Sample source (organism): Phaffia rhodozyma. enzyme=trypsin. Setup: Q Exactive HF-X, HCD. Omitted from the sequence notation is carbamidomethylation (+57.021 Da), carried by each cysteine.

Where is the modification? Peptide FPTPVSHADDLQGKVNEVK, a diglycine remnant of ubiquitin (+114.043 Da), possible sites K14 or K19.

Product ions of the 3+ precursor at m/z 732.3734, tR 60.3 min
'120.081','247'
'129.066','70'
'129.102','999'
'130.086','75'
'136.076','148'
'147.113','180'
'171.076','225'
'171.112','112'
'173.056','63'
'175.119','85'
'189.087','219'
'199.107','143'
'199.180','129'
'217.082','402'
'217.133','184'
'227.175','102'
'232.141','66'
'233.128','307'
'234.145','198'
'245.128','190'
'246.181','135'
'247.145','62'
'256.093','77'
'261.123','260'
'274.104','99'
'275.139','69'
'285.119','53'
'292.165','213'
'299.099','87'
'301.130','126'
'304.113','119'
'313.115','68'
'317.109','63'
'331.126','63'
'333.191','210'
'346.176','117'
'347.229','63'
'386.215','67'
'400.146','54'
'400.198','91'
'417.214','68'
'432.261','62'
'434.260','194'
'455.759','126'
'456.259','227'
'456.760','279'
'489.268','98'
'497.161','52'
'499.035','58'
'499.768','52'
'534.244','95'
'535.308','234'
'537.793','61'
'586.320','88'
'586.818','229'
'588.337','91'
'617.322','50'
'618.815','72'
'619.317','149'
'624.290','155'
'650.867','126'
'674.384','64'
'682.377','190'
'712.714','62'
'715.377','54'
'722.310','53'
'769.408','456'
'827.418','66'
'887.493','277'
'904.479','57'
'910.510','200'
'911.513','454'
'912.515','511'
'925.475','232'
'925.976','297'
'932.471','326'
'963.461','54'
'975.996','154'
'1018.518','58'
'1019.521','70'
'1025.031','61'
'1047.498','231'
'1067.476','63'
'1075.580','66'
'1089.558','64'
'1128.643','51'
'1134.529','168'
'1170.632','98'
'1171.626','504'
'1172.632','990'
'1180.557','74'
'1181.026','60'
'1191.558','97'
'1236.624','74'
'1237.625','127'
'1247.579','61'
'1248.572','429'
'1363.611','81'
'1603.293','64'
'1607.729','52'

The site that agrees with y1 at 147.113, y2 at 246.181 and y5 at 588.337 is K14 and not K19. The site is K14, that is, FPTPVSHADDLQGK[GG]VNEVK.

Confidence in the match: very high
Fragment ions:
  147.113 y1
  246.181 y2
  489.268 y4
  588.337 y5
  887.493 y7
  1128.643 y9
  715.377 y12²⁺
  827.418 y14²⁺
  925.475 y16²⁺
  617.322 y16³⁺
  975.996 y17²⁺
  245.128 b2
  346.176 b3
  1067.476 b10
  534.244 b10²⁺
  1180.557 b11
  129.102 y1-H2O
  130.086 y1-NH3
  499.768 y8-NH3²⁺
  217.133 a2
  120.081 imm(F)
  925.976 y16²⁺ M+1
Probable second peptide in the scan: TDGGSDYSFTSLSK (2+), giving b2 217.082, y2 234.145, b3 274.104, b4 331.126, y3 347.229, y4 434.260, y5 535.308, y6 682.377, y7 769.408, y8 932.471, y9 1047.498, y10 1134.529, y11 1191.558, y12 1248.572